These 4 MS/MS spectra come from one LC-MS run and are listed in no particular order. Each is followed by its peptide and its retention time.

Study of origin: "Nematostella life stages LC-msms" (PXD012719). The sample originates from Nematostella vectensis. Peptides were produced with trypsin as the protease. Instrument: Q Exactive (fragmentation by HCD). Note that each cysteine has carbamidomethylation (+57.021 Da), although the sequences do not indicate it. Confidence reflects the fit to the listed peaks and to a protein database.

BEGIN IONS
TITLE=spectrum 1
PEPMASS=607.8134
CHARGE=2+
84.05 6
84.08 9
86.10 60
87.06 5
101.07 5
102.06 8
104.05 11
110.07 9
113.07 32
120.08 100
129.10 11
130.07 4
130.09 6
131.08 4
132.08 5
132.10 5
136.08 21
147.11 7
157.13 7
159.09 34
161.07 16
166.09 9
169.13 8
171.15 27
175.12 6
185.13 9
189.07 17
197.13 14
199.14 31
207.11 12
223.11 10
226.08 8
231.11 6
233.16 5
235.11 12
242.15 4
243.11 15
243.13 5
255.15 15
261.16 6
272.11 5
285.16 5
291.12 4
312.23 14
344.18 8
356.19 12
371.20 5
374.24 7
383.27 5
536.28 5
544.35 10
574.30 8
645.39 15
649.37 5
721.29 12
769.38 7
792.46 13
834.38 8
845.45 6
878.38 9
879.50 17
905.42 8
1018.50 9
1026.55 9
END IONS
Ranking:
1. GMFSFTGLNLK | 0.99
Explained peaks: 84.08 [imm(K-NH3)], 86.10 [imm(L/I)], 87.06 [imm(N)], 104.05 [imm(M)], 120.08 [imm(F)], 129.10 [y1-H2O+], 130.09 [y1-NH3+], 147.11 [y1+], 161.07 [a2+], 189.07 [b2+], 285.16 [internal GLN], 374.24 [y3+], 544.35 [y5+], 645.39 [y6+], 792.46 [y7+], 879.50 [y8+], 1026.55 [y9+]
Retention time: 111.0 min

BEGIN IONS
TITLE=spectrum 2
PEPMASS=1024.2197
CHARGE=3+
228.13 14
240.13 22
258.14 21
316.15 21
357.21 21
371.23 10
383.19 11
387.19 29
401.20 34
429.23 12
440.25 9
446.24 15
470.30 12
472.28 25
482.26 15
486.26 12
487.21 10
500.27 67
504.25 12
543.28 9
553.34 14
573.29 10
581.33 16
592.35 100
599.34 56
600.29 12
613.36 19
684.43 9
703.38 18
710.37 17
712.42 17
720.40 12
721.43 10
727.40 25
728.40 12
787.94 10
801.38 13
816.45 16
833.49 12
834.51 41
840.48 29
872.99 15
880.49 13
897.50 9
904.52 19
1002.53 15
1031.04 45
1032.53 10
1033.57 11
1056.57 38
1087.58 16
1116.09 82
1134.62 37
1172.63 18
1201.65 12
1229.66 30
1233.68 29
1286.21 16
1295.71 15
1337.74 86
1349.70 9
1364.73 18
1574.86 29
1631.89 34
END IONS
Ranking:
1. AITDVINIGIGGSDLGPLMVTEALQPYGKK | 0.99
Explained peaks: 228.13 [internal IN], 316.15 [internal TDV], 383.19 [b4-H2O+], 401.20 [b4+], 429.23 [internal ITDV], 446.24 [internal PYGK], 472.28 [a5+], 482.26 [b5-H2O+], 500.27 [b5+], 592.35 [y5+], 613.36 [b6+], 703.38 [y6-NH3+], 710.37 [b7-NH3+], 720.40 [y6+], 727.40 [b7+], 787.94 [y14++], 816.45 [y15++], 833.49 [y7+], 840.48 [b8+], 872.99 [y16++], 897.50 [b9+], 904.52 [y8+], 1002.53 [y19++], 1031.04 [y20++], 1033.57 [y9+], 1087.58 [y21++], 1116.09 [y22++], 1134.62 [y10+], 1172.63 [y23++], 1229.66 [y24++], 1233.68 [y11+], 1364.73 [y12+], 1574.86 [y14+], 1631.89 [y15+]
Retention time: 142.0 min

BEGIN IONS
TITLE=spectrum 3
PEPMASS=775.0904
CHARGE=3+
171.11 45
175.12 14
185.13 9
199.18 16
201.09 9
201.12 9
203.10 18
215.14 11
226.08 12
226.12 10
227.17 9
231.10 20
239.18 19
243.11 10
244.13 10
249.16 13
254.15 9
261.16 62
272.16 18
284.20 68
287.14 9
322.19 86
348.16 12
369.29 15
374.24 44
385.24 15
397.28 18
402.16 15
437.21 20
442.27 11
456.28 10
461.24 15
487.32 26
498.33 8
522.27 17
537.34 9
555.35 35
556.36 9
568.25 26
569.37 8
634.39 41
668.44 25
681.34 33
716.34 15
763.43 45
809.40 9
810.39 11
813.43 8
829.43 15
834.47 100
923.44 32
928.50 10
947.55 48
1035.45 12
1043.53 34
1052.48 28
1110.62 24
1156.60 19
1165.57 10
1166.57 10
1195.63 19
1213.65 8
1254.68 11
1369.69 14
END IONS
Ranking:
1. VALITGITGQDGSYLAEFLLNK | 0.99
Explained peaks: 171.11 [b2+], 185.13 [internal AL], 199.18 [internal LI-CO], 201.09 [internal AE], 215.14 [internal IT], 227.17 [internal LI], 244.13 [y2-NH3+], 254.15 [internal ITG-H2O], 261.16 [y2+], 272.16 [internal ITG], 284.20 [b3+], 287.14 [internal TGQ], 348.16 [internal AEF], 369.29 [a4+], 374.24 [y3+], 385.24 [internal LITG], 397.28 [b4+], 402.16 [internal TGQD], 461.24 [internal LAEF], 487.32 [y4+], 498.33 [b5+], 537.34 [b6-H2O+], 555.35 [b6+], 634.39 [y5+], 668.44 [b7+], 763.43 [y6+], 834.47 [y7+], 947.55 [y8+], 1110.62 [y9+], 1195.63 [b13-H2O+], 1213.65 [b13+], 1254.68 [y11+], 1369.69 [y12+]
Likely co-fragmented peptide: TEEEKVIVDILENQLMDFR (3+), giving 175.12 [y1+], 231.10 [b2+], 322.19 [y2+], 437.21 [y3+], 568.25 [y4+], 681.34 [y5+], 716.34 [b6+], 809.40 [y6+], 829.43 [b7+], 923.44 [y7+], 928.50 [b8+], 1043.53 [b9+], 1052.48 [y8+], 1156.60 [b10+], 1165.57 [y9+]
Retention time: 145.8 min

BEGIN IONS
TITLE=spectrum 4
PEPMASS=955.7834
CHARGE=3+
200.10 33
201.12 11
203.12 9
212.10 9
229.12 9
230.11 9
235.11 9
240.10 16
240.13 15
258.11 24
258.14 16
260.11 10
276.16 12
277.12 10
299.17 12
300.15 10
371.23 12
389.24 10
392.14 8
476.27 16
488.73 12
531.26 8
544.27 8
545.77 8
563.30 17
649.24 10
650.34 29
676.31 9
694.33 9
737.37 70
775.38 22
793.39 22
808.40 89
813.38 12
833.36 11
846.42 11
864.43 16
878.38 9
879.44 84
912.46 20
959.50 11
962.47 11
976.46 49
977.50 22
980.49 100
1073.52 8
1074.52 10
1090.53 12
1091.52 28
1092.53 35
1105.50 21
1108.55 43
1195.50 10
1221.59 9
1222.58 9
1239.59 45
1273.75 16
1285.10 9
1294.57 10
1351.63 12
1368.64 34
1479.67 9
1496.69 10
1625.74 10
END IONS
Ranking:
1. EKLCYVALDFEQEMQTAASSSSLEK with an M+1 precursor | 0.85
Explained peaks: 201.12 [internal SL], 212.10 [internal QT-H2O], 229.12 [internal LD], 230.11 [internal QT], 240.10 [internal EQ-H2O], 240.13 [b2-H2O+], 258.11 [internal EQ], 258.14 [b2+], 260.11 [internal MQ], 276.16 [y2+], 277.12 [internal FE], 300.15 [internal ALD], 371.23 [b3+], 389.24 [y3+], 392.14 [internal DFE], 476.27 [y4+], 531.26 [b4+], 545.77 [y11-H2O++], 563.30 [y5+], 650.34 [y6+], 676.31 [b5-H2O+], 694.33 [b5+], 737.37 [y7+], 775.38 [b6-H2O+], 793.39 [b6+], 808.40 [y8+], 813.38 [b13++], 846.42 [b7-H2O+], 864.43 [b7+], 878.38 [y16-NH3++], 879.44 [y9+], 959.50 [b8-H2O+], 962.47 [y10-H2O+], 977.50 [b8+], 980.49 [y10+], 1074.52 [b9-H2O+], 1090.53 [y11-H2O+], 1091.52 [y11-NH3+], 1092.53 [b9+], 1108.55 [y11+], 1221.59 [b10-H2O+], 1222.58 [b10-NH3+], 1239.59 [b10+], 1351.63 [b11-NH3+], 1368.64 [b11+], 1479.67 [b12-NH3+], 1496.69 [b12+], 1625.74 [b13+]
Retention time: 119.7 min